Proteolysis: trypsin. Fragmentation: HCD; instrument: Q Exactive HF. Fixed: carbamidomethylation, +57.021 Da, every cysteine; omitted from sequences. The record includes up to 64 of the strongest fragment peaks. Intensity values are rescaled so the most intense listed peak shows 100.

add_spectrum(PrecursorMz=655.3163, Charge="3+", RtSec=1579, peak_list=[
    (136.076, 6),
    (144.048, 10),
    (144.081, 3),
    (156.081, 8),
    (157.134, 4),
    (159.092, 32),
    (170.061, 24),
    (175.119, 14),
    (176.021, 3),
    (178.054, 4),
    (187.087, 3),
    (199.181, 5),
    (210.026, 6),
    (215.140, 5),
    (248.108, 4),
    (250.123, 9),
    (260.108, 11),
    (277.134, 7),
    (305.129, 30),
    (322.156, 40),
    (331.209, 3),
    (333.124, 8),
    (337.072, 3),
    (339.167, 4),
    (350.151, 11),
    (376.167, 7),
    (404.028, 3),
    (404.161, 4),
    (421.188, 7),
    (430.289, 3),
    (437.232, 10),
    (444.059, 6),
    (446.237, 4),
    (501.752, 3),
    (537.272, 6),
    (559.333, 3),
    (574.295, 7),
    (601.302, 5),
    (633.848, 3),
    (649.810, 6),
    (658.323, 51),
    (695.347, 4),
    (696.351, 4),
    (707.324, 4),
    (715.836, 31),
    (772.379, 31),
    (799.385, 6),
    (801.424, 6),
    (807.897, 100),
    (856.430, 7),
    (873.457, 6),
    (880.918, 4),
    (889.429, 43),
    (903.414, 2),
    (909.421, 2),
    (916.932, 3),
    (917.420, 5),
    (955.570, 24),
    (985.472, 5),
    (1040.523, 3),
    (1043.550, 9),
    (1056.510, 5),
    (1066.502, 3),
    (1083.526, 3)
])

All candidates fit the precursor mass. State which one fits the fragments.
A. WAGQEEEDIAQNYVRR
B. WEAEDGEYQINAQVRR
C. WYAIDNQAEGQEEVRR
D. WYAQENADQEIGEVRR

C

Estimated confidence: 0.99
Identified fragments:
136.08: Y immonium
159.09: W immonium
175.12: y1+
322.16: a2+
350.15: b2+
421.19: b3+
430.29: y3+
437.23: y7++
501.75: y8++
537.27: y9++
559.33: y4+
601.30: y10++
649.81: y11-NH3++
658.32: y11++
707.32: y12-NH3++
715.84: y12++
772.38: y13++
799.39: y14-NH3++
807.90: y14++
856.43: y7-NH3+
873.46: y7+
880.92: y15-NH3++
889.43: y15++
985.47: y8-NH3+
1056.51: y9-NH3+